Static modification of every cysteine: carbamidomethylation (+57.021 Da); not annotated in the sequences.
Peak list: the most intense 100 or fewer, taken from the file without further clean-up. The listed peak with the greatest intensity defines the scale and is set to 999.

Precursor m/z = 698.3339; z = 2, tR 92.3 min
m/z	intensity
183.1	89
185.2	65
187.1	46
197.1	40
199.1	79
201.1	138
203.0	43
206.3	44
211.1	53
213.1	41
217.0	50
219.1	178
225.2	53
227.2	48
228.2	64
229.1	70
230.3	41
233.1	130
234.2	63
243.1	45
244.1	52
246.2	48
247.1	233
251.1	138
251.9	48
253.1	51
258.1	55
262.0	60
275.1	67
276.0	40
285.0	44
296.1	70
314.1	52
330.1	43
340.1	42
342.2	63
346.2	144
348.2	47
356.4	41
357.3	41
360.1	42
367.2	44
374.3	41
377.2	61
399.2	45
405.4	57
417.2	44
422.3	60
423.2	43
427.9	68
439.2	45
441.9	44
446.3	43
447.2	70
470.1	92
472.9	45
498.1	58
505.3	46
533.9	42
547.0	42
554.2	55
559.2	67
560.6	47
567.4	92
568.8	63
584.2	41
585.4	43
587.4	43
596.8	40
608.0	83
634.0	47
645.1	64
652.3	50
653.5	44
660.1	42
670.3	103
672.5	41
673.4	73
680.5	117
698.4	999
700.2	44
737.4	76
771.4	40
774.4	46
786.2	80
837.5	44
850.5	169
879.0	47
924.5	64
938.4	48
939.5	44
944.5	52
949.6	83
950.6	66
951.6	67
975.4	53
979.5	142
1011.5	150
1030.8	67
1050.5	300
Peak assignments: y2-NH3+ 201.1; a2+ 219.1; b2-H2O+ 229.1; b2+ 247.1; y3-NH3+ 258.1; b3+ 346.2; b4-H2O+ 399.2; b4+ 417.2; y4+ 422.3; y6+ 737.4; y7+ 850.5; y8+ 979.5; y9+ 1050.5
Ranking:
#1 DMVAEIEWFGAK 99%
Modified residues: none | Calculated mass: 1394.6540 Da | Matched intensity: 22% | Bond coverage: 6 of 11 | Protein: Apolipoprotein B receptor (Apobr, Q8VBT6) | Neutral mass: 1394.653 Da

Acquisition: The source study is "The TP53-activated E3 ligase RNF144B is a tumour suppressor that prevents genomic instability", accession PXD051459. In terms of species, the sample is from Mus musculus. Recorded for this sample: material: oncogene-expressing (E1A, HRas G12V) mouse embryonic fibroblasts; genotype: Rnf144b knockdown (shRNA); medium: DMEM with 10% FBS. The proteins underwent trypsin digestion. These are HCD spectra acquired on Orbitrap Eclipse. Expect fragment mass errors of up to 0.5 m/z.